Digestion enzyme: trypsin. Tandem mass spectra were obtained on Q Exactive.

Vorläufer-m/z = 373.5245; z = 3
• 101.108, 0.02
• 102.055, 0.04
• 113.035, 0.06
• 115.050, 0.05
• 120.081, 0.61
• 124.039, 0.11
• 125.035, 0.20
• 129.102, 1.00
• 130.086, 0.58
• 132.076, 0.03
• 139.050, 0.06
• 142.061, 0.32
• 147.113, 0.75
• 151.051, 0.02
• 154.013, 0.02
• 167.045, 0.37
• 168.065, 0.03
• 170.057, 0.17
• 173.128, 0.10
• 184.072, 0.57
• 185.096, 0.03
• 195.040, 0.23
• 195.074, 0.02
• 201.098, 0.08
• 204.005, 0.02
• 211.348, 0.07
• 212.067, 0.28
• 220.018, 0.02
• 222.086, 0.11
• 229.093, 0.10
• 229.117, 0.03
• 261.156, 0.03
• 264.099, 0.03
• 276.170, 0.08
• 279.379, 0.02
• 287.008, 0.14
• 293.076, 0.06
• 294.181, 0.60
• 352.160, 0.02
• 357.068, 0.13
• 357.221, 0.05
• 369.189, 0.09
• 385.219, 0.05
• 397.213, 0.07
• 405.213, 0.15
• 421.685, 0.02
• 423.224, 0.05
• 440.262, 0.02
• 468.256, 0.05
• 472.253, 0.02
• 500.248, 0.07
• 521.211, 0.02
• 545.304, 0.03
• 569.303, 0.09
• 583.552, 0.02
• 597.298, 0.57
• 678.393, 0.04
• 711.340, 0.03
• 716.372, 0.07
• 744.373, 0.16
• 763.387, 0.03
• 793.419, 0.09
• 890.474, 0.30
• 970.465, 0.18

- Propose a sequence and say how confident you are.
  NNPDRVEFK
Chance of being right: 99%

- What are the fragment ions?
  101.108 imm(K) | 102.055 imm(E) | 120.081 imm(F) | 129.102 y(1)-H2O | 130.086 y(1)-NH3 | 147.113 y(1) | 201.098 a(2) | 212.067 b(2)-NH3 | 229.093 b(2) | 276.170 y(2)-H2O | 294.181 y(2) | 369.189 internal PDR | 385.219 internal RVE | 397.213 y(6)²⁺ | 405.213 y(3)-H2O | 423.224 y(3) | 468.256 internal PDRV | 500.248 internal DRVE | 597.298 internal PDRVE | 678.393 y(5) | 793.419 y(6) | 890.474 y(7)

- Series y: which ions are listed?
  y1, y2, y3, y5, y6 and y7.

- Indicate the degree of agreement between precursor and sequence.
  Calculation gives m/z 373.5245, hence an error of 0.0 ppm.